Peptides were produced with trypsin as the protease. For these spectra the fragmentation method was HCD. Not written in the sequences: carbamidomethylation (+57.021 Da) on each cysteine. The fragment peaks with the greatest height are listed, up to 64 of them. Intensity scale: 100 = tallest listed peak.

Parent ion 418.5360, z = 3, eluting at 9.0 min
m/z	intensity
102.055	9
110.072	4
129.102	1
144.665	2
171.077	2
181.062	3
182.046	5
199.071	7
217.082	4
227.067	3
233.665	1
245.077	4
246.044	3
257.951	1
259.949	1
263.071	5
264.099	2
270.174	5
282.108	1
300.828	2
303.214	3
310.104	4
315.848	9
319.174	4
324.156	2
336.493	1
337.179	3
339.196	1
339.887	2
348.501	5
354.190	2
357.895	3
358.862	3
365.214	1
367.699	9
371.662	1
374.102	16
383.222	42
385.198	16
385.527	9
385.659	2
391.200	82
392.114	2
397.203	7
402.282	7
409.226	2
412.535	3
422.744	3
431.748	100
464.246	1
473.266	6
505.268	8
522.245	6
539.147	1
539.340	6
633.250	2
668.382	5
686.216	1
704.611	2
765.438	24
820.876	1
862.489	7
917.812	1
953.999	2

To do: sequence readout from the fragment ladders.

Precursor (3+) at m/z 418.5360: neutral mass 1252.586 Da.

The y series is read from the C-terminus and starts from water plus a proton (19.018):
y2 303.214: +284.196 = possibly K + R (order not shown)
y3 402.282: +99.068 = V
y4 539.340: +137.058 = H
y5 668.382: +129.042 = E
y6 765.438: +97.056 = P
y7 862.489: +97.051 = P
What is left from the last y ion to MH+: 391.10 = an open gap

From the N-terminus, the b series, with one proton (1.007) as its origin:
b2 245.077: +244.070 = possibly D + E, or M(+15.99) + P (order not shown)
b3 392.114: +147.037 = M(+15.99)

Result: [gap 244.070]M(ox)PPEHV[gap 284.196], incomplete where a mass is shown.

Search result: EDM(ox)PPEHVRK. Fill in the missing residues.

ED weighs 244.070, for the gap of 244.070.
RK weighs 284.196, for the gap of 284.196.
Peptide mass: 1252.587 Da (calculated).

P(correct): 99%
Ions assigned:
- a1, 102.055
- H immonium, 110.072
- y1-H2O, 129.102
- a2, 217.082
- b2-H2O, 227.067
- b2, 245.077
- int(DM(ox)), 263.071
- y4²⁺, 270.174
- y2, 303.214
- int(PPE), 324.156
- y8³⁺, 337.179
- b3-H2O, 374.102
- y6²⁺, 383.222
- b3, 392.114
- precursor-CH4SO³⁺, 397.203
- y3, 402.282
- precursor-H2O³⁺, 412.535
- y7-H2O²⁺, 422.744
- y7²⁺, 431.748
- y8-CH4SO²⁺, 473.266
- y8²⁺, 505.268
- y4, 539.340
- y5, 668.382
- y6, 765.438
- y7, 862.489